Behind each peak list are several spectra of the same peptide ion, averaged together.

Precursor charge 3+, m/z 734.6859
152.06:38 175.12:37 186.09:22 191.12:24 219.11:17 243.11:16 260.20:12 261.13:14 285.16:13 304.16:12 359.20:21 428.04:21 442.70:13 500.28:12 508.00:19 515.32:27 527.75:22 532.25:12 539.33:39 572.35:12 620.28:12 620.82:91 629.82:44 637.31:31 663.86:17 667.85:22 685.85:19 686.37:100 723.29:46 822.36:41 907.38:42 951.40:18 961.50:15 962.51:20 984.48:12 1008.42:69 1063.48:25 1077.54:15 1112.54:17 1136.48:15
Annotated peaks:
907.38	y8
442.70	b7^2+
527.75	b9^2+ +IG
Rank 1: RFPEHC[Carbamidomethyl]GIGIKPC[Carbamidomethyl]SEEGTK
Confidence in the match: toss-up, 60%
Also possible: none close

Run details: Organism(s): Escherichia coli. MS/MS fragmentation: HCD.